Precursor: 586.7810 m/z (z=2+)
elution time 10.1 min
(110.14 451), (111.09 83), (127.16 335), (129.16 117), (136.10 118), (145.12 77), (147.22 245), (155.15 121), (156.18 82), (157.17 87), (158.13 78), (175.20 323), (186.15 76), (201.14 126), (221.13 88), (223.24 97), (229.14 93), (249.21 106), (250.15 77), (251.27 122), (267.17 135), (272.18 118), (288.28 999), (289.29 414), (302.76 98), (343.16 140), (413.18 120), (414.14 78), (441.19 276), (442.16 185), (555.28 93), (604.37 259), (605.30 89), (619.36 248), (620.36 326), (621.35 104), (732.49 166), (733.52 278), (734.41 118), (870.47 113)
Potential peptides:
* SSEHISEDLR - strong
Elemental formula: C47H77N15O20; Cleavages seen: 4 of 9; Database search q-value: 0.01; Protein match: ATPase family AAA domain-containing protein 3A homolog (551329, A0A7M7GJ41); Residues: 418-427; Taxon: Apis mellifera; Neutral mass: 1171.547 Da
Peak annotations:
(110.14 451) [Imm-H], (111.09 83) [unknown], (127.16 335) [unknown], (129.16 117) [unknown], (136.10 118) [unknown], (145.12 77) [unknown], (147.22 245) [a2], (155.15 121) [unknown], (156.18 82) [unknown], (157.17 87) [b2-H2O or y1-H2O], (158.13 78) [unknown], (175.20 323) [y1], (186.15 76) [unknown], (201.14 126) [unknown], (221.13 88) [unknown], (223.24 97) [unknown], (229.14 93) [unknown], (249.21 106) [unknown], (250.15 77) [unknown], (251.27 122) [unknown], (267.17 135) [unknown], (272.18 118) [unknown], (288.28 999) [y2], (289.29 414) [unknown], (302.76 98) [unknown], (343.16 140) [unknown], (413.18 120) [a4], (414.14 78) [unknown], (441.19 276) [b4], (442.16 185) [unknown], (555.28 93) [unknown], (604.37 259) [unknown], (605.30 89) [unknown], (619.36 248) [y5], (620.36 326) [unknown], (621.35 104) [unknown], (732.49 166) [y6], (733.52 278) [unknown], (734.41 118) [unknown], (870.47 113) [unknown]

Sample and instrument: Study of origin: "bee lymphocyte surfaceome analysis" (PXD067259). Organism: Apis mellifera. Sample conditions: material: hemocytes; extract: cell-surface tryptic shaving peptides. Peptides were generated by digestion with trypsin. Peptides were fragmented with HCD and the spectra were recorded on Orbitrap Exploris 240. Fragment tolerance: 0.5 m/z.